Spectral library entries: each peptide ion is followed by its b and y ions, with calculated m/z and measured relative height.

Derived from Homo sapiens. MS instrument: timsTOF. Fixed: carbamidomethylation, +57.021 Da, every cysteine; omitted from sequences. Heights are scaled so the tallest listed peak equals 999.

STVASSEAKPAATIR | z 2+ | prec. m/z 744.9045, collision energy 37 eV
288.155	158	b3+
389.251	276	y3+
446.225	353	b5+
460.288	232	y4+
628.378	999	y6+
662.299	316	b7+
733.336	165	b8+
756.473	232	y7+
827.510	447	y8+
861.431	185	b9+
956.552	232	y9+
1043.584	289	y10+
1130.616	135	y11+
1201.606	158	b13+
1201.654	259	y12+

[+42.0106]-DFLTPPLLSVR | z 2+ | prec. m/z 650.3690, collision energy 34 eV
305.113	639	b2+
361.219	245	y3+
418.197	478	b3+
474.303	339	y4+
519.245	356	b4+
587.388	432	y5+
684.440	207	y6+
781.493	999	y7+
882.541	737	y8+
995.625	275	y9+
1142.693	212	y10+

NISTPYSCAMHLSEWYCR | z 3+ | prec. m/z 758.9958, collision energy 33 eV
228.134	176	b2+
315.166	250	b3+
416.214	105	b4+
575.759	207	y8++
641.279	331	y9++
684.292	362	y4+
756.813	201	y11++
800.329	186	y12++
813.335	136	y5+
881.860	278	y13++
900.367	250	y6+
923.393	189	b8+
930.387	999	y14++
980.911	594	y15++
1013.451	155	y7+
1024.427	789	y16++
1150.510	179	y8+
1352.587	90	y10+

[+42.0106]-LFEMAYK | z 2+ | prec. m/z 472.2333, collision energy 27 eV
303.170	485	b2+
310.176	602	y2+
381.213	672	y3+
432.213	555	b3+
512.254	205	y4+
634.291	473	b5+
641.296	999	y5+
788.365	362	y6+

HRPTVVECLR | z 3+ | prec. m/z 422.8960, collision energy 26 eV
246.638	825	b4++
288.203	341	y2+
294.167	288	b2+
296.172	363	b5++
338.676	498	y5++
388.210	391	y6++
410.227	334	b7++
448.234	999	y3+
487.260	313	y8++
492.268	437	b4+
565.311	388	y9++
577.276	864	y4+
591.336	327	b5+
676.345	512	y5+
690.405	238	b6+
775.413	252	y6+
819.447	135	b7+
876.461	256	y7+
973.514	103	y8+

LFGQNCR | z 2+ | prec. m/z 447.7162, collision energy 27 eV
261.160	284	b2+
335.150	181	y2+
446.240	59	b4+
449.193	110	y3+
577.251	173	y4+
634.273	999	y5+
720.313	52	b6+
781.341	454	y6+

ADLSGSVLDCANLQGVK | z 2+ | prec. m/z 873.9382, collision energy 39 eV
303.203	553	y3+
387.187	743	b4+
431.261	603	y4+
444.209	694	b5+
531.241	702	b6+
544.345	520	y5+
630.309	570	b7+
658.388	999	y6+
729.425	627	y7+
743.393	611	b8+
858.420	759	b9+
889.456	512	y8+
1004.483	471	y9+
1089.488	330	b11+
1117.567	512	y10+
1216.635	586	y11+
1303.667	305	y12+
1316.615	371	b13+
1360.689	537	y13+
1447.721	619	y14+

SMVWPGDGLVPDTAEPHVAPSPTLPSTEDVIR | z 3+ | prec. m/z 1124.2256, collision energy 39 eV
318.148	856	b3+
502.298	472	y4+
504.228	546	b4+
601.280	472	b5+
658.302	335	b6+
706.375	645	y13++
732.389	751	y6+
741.894	248	y14++
773.329	285	b7+
859.957	440	y16++
908.484	583	y17++
916.473	534	y8+
943.434	205	b9+
944.949	329	b18++
980.467	199	b19++
1042.503	670	b10+
1059.047	583	y20++
1116.561	546	y21++
1130.605	559	y10+
1165.087	689	y22++
1214.621	490	y23++
1228.102	701	b24++
1271.163	329	y24++
1299.674	304	y25++
1355.630	521	b13+
1385.698	726	y27++
1411.743	285	y13+
1434.225	856	y28++
1435.189	999	b28++
1527.264	589	y29++
1576.799	403	y30++

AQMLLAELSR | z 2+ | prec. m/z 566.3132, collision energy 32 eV
262.151	526	y2+
331.143	212	b3+
375.235	244	y3+
444.228	244	b4+
504.278	256	y4+
557.312	165	b5+
575.315	488	y5+
628.349	97	b6+
688.399	999	y6+
801.483	326	y7+
932.523	611	y8+
1060.582	147	y9+

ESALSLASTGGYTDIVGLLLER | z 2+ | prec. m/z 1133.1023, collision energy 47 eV
288.119	435	b3+
417.246	534	y3+
530.330	465	y4+
601.319	999	b6+
672.356	455	b7+
700.435	950	y6+
759.388	455	b8+
799.504	682	y7+
860.436	425	b9+
1137.542	317	b12+
1405.769	356	y13+
1466.701	376	b15+
1565.769	574	b16+
1593.848	633	y15+

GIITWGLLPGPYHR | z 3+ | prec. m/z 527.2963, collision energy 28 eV
284.197	699	b3+
312.178	331	y2+
363.688	736	y6++
385.245	417	b4+
420.230	797	y7++
475.241	288	y3+
571.324	270	b5+
572.294	282	y4+
598.322	729	y10++
629.315	454	y5+
648.846	797	y11++
705.388	619	y12++
726.368	999	y6+
741.429	306	b7+
839.452	355	y7+
952.536	190	y8+
1009.558	202	y9+
1195.637	178	y10+